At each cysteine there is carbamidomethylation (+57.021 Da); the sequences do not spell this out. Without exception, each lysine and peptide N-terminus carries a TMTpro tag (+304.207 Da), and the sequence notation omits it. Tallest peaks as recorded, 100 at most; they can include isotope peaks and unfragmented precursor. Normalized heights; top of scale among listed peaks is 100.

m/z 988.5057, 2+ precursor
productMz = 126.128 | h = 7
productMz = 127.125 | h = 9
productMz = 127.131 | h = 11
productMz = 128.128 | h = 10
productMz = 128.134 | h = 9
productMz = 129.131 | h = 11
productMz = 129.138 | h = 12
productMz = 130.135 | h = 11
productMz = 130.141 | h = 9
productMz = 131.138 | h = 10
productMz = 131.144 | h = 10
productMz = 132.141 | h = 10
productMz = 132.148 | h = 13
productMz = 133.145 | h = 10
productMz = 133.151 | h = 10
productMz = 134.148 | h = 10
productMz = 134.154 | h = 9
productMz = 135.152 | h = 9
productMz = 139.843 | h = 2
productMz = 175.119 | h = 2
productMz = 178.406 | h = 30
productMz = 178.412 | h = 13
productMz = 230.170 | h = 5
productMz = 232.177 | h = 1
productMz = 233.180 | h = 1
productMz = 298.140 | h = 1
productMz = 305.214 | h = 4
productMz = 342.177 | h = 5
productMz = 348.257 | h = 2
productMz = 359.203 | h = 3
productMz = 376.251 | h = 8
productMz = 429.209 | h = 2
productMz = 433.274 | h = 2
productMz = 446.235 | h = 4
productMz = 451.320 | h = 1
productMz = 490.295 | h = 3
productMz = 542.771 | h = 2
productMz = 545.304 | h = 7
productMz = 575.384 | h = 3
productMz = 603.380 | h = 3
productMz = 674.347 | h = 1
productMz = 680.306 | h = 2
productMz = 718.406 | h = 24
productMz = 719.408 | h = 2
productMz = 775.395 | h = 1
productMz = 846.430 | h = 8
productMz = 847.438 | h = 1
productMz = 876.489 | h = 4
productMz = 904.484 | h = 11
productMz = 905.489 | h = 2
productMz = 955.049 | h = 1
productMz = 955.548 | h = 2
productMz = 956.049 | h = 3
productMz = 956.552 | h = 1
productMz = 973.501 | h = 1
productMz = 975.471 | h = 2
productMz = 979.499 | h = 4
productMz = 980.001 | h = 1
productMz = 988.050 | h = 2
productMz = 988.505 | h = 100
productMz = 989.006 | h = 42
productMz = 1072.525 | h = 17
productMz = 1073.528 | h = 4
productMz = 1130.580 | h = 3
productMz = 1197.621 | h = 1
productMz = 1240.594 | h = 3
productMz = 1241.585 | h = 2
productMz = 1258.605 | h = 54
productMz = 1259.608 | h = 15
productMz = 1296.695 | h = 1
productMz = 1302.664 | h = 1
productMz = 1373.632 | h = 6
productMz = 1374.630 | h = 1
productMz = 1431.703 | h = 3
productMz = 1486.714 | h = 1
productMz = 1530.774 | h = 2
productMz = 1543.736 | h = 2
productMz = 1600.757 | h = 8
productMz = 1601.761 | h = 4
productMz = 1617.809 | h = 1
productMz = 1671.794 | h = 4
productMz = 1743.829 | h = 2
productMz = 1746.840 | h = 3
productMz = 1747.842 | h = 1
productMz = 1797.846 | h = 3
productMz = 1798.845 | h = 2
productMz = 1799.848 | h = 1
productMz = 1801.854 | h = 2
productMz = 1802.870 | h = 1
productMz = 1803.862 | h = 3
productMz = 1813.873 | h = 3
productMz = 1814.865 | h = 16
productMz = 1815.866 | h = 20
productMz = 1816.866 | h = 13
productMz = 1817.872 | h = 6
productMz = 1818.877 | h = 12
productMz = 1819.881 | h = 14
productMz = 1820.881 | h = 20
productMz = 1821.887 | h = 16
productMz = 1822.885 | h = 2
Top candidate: AGGLDWPEATEVSPSR
Est. probability: 99%
Theoretical neutral mass: 1974.9972 Da
Precursor error: -0.2 ppm
Bond coverage: 14 of 15
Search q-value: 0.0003
Source protein: Plakophilin-3 (PKP3, Q9Y446)
Organism: Homo sapiens
Order taken from the database: P14-S15
Assignments: 126.128 reporter ion, 127.125 reporter ion, 127.131 reporter ion, 128.128 reporter ion, 128.134 reporter ion, 129.131 reporter ion, 129.138 reporter ion, 130.135 reporter ion, 130.141 reporter ion, 131.138 reporter ion, 131.144 reporter ion, 132.141 reporter ion, 132.148 reporter ion, 133.145 reporter ion, 133.151 reporter ion, 134.148 reporter ion, 134.154 reporter ion, 135.152 reporter ion, 175.119 y1, 298.140 int. PEA, 305.214 tag ion, 342.177 y3-NH3, 348.257 a1, 359.203 y3, 376.251 b1, 429.209 y4-NH3, 433.274 b2, 446.235 y4, 490.295 b3, 545.304 y5, 575.384 a4, 603.380 b4, 674.347 y6, 718.406 b5, 719.408 b5 isotope, 775.395 y7, 846.430 y8, 847.438 y8 isotope, 876.489 a6, 904.484 b6, 905.489 b6 isotope, 975.471 y9, 979.499 parent-H2O(2+), 980.001 parent-H2O(2+) isotope, 988.505 parent(2+), 989.006 parent(2+) isotope, 1072.525 y10, 1073.528 y10 isotope, 1130.580 b8, 1240.594 y11-H2O, 1258.605 y11, 1259.608 y11 isotope, 1302.664 b10, 1373.632 y12, 1374.630 y12 isotope, 1431.703 b11, 1486.714 y13, 1530.774 b12, 1543.736 y14, 1600.757 y15, 1601.761 y15 isotope, 1617.809 b13

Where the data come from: Species of origin: Homo sapiens. Sample details: strain: HCT116; material: cell lysate; extract: soluble fraction after 48-58 °C heat gradient; multiplexed treatments: water control, O-acetyl-ADP-ribose, ADP-ribose, nicotinamide, NAD, AMP (1 mM each). Proteolysis: trypsin. MS instrument: Orbitrap Fusion Lumos | fragmentation: HCD.